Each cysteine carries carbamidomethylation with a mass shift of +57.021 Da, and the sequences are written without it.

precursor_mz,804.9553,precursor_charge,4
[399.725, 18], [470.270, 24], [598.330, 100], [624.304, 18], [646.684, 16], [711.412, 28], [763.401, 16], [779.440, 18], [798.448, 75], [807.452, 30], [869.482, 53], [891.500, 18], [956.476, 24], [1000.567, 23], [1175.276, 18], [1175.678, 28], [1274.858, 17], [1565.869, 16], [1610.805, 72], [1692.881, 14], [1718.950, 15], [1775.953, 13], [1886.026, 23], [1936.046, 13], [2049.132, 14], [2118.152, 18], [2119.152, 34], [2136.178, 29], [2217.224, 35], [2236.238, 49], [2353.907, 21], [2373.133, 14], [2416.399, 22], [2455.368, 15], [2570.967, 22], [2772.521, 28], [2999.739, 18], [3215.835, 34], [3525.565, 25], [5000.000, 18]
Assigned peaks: y4 470.270, y6 +GA 598.330, y7 +L 711.412, y8 +S 798.448, y8++ 399.725, y9 +A 869.482, y26 2772.521, b17 1936.046, b18 +L 2049.132, b19 +S 2136.178, b19-H2O 2118.152, b19-NH3 2119.152, b20-H2O 2217.224
Ranked matches:
* AFIITGQTYTRKVDIEVLSVLASLGASVHK: high, 90%
PTMs: none | Elemental formula: C146H242N38O43 | Bond coverage: 9 of 29 | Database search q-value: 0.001 | Protein match: Adenylosuccinate lyase (Adsl, P54822) | Protein positions: 235-264 | Species: Mus musculus

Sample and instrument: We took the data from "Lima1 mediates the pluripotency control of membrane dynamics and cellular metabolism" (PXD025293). Biological source: Mus musculus. Conditions of this sample: treatment: proximity-dependent biotinylation of Lima1 interactors; extract: anti-biotin antibody enrichment of biotinylated peptides. The protease here was trypsin. Acquisition instrument: timsTOF Pro. Where isotope peaks gave a fragment's charge, it was converted to its singly charged m/z.